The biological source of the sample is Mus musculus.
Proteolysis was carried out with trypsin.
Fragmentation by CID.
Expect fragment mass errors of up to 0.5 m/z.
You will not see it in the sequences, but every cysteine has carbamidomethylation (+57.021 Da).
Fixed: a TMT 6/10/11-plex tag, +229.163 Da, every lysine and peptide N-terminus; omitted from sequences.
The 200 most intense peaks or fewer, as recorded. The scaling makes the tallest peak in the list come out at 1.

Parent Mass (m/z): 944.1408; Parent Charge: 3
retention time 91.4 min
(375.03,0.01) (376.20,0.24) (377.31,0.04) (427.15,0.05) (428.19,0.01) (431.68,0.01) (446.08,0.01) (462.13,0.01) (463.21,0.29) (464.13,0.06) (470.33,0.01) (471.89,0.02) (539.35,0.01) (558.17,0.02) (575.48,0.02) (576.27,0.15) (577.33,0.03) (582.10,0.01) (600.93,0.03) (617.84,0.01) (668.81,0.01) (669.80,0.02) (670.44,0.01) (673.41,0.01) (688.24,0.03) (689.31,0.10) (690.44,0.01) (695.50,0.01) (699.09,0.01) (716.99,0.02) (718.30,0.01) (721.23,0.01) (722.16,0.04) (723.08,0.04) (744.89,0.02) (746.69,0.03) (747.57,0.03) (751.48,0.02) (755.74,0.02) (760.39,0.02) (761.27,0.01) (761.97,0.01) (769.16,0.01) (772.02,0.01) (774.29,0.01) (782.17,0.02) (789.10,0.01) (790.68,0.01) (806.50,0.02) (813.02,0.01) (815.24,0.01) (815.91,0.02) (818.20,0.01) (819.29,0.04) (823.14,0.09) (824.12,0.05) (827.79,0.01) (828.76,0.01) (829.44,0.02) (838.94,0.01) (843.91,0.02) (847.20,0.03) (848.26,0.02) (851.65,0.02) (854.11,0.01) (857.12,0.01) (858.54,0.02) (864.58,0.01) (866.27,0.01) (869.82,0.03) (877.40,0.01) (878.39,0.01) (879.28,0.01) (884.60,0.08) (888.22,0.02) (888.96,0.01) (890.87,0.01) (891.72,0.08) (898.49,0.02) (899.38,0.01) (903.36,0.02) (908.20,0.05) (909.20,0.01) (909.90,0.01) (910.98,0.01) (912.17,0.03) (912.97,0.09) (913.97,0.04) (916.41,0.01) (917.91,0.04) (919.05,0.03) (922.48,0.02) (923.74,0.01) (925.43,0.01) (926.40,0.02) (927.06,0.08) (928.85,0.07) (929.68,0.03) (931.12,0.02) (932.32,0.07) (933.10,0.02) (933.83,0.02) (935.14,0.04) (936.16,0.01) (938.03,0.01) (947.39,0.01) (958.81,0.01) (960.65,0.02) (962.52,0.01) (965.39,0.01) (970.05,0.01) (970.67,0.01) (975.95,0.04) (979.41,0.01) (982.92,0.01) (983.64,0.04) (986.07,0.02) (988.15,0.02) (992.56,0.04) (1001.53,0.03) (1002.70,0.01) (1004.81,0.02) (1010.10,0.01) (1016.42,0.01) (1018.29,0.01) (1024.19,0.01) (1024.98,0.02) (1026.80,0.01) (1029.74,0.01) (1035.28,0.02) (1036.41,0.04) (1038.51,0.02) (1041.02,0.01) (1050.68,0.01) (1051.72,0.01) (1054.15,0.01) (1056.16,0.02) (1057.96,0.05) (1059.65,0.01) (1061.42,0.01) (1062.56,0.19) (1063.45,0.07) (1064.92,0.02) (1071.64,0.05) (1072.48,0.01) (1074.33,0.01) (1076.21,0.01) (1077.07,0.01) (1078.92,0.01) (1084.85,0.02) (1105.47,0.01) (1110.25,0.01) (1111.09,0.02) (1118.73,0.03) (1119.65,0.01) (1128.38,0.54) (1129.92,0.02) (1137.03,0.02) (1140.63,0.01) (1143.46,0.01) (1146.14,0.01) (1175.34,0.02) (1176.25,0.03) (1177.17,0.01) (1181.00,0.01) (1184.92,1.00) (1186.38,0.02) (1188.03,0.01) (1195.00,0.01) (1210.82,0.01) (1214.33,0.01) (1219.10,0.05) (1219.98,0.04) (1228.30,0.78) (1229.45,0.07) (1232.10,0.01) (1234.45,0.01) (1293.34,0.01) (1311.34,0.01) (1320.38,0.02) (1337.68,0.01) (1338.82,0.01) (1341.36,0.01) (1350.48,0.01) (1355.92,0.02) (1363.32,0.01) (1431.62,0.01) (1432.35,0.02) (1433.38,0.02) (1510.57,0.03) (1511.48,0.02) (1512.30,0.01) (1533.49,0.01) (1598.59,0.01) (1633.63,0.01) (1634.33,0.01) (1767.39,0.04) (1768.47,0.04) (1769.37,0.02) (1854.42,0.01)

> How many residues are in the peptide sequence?
Length: 22 residues.

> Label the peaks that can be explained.
376.20 = y1+ +K, 463.21 = y2+ +S, 576.27 = y3+ +I, 689.31 = y4+ +L, 722.16 = b4+, 823.14 = b5+ +T, 1510.57 = b11+, 755.74 = b11++, 884.60 = b14++ +SGL, 992.56 = b16++ +SE, 1128.38 = b19++ +SAL, 1184.92 = b20++ +I, 1228.30 = b21++ +S, 746.69 = b11-H2O++, 1062.56 = b18-H2O++, 1219.10 = b21-H2O++, 377.31 = y1+ isotope, 464.13 = y2+ isotope, 577.33 = y3+ isotope, 690.44 = y4+ isotope, 824.12 = b5+ isotope, 1511.48 = b11+ isotope

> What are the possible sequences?
* TDFETPDCDSLSGLSESALISK, probability 99%

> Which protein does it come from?
Histone-lysine N-methyltransferase, H3 lysine-36 specific (Nsd1, O88491), residues 477 to 498.

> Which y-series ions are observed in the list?
y1, y2, y3 and y4.